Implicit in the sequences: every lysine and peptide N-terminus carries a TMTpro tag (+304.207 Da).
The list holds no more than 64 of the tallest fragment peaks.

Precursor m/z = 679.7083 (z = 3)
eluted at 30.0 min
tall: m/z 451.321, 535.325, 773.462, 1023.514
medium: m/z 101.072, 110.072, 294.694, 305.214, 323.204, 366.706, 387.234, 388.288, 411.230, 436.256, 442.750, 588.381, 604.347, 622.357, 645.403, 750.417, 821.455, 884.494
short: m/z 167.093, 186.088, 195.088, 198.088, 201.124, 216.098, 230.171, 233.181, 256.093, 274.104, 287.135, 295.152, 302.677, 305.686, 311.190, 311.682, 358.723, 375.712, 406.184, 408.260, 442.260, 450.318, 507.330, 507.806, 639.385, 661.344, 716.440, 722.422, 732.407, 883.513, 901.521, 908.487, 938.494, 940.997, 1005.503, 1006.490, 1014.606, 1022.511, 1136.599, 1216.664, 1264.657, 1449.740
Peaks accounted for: {"y1": 451.321, "y2": 588.381, "y2++": 294.694, "y3": 645.403, "y3++": 323.204, "y4": 716.440, "y4++": 358.723, "y5": 773.462, "y5++": 387.234, "y6": 901.521, "y7": 1014.606, "y7++": 507.806, "y9": 1216.664, "b1": 436.256, "b2": 535.325, "b3": 622.357, "b4": 750.417, "b5": 821.455, "b6": 908.487, "b7": 1023.514, "b8": 1136.599, "b9": 1264.657, "b12": 1449.740, "y6-NH3": 884.494, "y6-NH3++": 442.750, "b3-H2O": 604.347, "b4-H2O": 732.407, "b7-H2O": 1005.503, "b7-NH3": 1006.490, "a1": 408.260, "a2": 507.330, "a4": 722.422, "internal-GH-CO": 167.093, "internal-QG": 186.088, "internal-GH": 195.088, "internal-SQ-H2O": 198.088, "internal-SQ": 216.098, "internal-ASD-H2O": 256.093, "internal-ASD": 274.104, "internal-SQA": 287.135, "imm(Q)": 101.072, "imm(H)": 110.072, "whole tag": 305.214}
What it could be:
  MVSQASDIQGAGHK (99%)
Bond coverage: 13 of 13 | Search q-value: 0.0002 | Protein match: ADP-ribosylhydrolase like 1 (Adprhl1, A0A0N4SVK8) | Position in protein: 1186-1199 | Taxon: Mus musculus | Order not shown by the fragments: none

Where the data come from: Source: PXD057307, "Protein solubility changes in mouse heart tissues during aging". Taxon: Mus musculus. Sample details: material: heart tissue; fraction: 40. The proteins underwent trypsin digestion. Instrument: Q Exactive HF, HCD.